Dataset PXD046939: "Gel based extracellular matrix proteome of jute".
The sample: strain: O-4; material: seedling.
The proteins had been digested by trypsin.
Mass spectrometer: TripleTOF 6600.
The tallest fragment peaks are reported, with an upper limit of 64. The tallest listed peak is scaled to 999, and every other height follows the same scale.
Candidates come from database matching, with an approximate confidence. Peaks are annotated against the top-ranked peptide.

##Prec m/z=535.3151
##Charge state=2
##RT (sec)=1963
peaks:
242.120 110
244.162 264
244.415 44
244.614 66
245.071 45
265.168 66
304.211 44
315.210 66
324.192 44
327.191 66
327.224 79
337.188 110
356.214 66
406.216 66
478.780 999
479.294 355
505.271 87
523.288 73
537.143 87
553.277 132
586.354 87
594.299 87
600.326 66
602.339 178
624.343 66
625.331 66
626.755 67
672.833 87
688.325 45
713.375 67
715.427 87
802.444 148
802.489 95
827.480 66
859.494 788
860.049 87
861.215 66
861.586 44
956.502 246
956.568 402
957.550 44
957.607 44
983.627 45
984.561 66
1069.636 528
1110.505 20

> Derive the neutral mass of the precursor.
1068.616 Da, where the mass equals 2 times (m/z − 1.00728).

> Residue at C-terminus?
Lysine, written K.

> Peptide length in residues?
11 residues in total.

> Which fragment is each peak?
y2 244.16
y3 315.21
y6 602.34
y7 715.43
y8 802.49
y9 859.49
y10 956.57
y10^2 478.78
b4-H2O 337.19
b7-H2O 624.34
prec 1069.64
PGS internal 242.12

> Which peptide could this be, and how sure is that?
1) IPGSISSLAPK	99%